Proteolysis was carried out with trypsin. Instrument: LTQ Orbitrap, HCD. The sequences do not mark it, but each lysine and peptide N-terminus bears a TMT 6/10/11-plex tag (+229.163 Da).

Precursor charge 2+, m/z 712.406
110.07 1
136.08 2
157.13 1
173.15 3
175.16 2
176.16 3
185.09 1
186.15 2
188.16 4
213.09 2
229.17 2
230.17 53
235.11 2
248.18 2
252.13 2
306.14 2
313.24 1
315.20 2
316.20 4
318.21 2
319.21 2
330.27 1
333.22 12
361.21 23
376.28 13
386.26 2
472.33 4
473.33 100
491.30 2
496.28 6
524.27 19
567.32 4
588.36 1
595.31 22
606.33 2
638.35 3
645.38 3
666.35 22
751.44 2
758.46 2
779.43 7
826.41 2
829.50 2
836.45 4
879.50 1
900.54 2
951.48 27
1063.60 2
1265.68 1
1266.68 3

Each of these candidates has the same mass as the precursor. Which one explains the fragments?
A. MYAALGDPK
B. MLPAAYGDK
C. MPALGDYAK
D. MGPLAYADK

Selected: A, MYAALGDPK. b and y ions with a match: 15 for A, 4 for B, 3 for C and 4 for D.

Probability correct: 99%
Ion assignments:
* 473.33 = y2
* 230.17 = cleaved tag
* 951.48 = b7
* 361.21 = b1
* 666.35 = b4
* 595.31 = b3
* 524.27 = b2
* 376.28 = y1
* 333.22 = a1
* 779.43 = b5
* 496.28 = a2
* 567.32 = a3
* 836.45 = b6
* 645.38 = y4
* 638.35 = a4
* 758.46 = y5
* 213.09 = DP internal
* 829.50 = y6
* 306.14 = YAA internal
* 751.44 = a5
* 1063.60 = y8
* 900.54 = y7
* 136.08 = Y immonium
* 235.11 = YA internal
* 185.09 = DP-CO internal
* 588.36 = y3